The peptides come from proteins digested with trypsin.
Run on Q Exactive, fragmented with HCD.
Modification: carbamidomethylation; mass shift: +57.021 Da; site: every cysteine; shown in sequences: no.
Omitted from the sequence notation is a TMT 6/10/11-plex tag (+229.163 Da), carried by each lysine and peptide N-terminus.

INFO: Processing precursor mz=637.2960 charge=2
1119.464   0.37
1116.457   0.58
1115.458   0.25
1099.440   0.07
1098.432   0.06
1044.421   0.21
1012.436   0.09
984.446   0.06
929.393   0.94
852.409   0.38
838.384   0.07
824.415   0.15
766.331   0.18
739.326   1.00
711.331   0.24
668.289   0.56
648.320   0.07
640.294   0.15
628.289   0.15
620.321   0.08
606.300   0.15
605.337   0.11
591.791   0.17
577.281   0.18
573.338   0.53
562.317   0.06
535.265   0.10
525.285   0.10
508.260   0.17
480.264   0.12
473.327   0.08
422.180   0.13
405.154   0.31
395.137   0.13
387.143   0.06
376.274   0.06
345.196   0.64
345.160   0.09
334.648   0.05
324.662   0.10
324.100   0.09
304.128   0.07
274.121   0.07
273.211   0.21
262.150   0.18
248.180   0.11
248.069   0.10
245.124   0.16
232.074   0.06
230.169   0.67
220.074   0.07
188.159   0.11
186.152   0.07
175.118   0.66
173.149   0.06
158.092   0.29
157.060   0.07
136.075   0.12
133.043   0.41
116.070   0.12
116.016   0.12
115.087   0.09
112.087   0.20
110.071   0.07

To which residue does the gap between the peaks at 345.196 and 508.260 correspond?
A gap of 163.064 fits tyrosine (Y), residue mass 163.063.

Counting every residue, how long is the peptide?
Its length is 8 residues.

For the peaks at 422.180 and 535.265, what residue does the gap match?
Gap 113.085: leucine or isoleucine (L/I), residue mass 113.084.

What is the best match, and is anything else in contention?
DYCAICSR - high

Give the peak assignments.
mz,ion
112.087,immonium R-NH3
133.043,immonium C(cam)
136.075,immonium Y
158.092,y1-NH3+
175.118,y1+
220.074,int. CS-CO
230.169,intact tag
232.074,int. CA
245.124,y2-NH3+
248.069,int. CS
262.150,y2+
274.121,int. IC
324.100,int. YC
345.160,int. CAI
345.196,b1+
395.137,int. YCA
405.154,y3-NH3+
422.180,y3+
480.264,a2+
508.260,b2+
535.265,y4+
606.300,y5+
628.289,precursor-H2O++
640.294,a3+
668.289,b3+
711.331,a4+
739.326,b4+
766.331,y6+
824.415,a5+
852.409,b5+
929.393,y7+
984.446,a6+
1012.436,b6+

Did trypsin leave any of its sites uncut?
Missed sites: 0.

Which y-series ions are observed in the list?
y1, y2, y3, y4, y5, y6 and y7.

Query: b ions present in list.
b1, b2, b3, b4, b5 and b6.

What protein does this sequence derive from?
FHF complex subunit HOOK interacting protein 2A (Fhip2a, Q8CDM8), residues 603 to 610.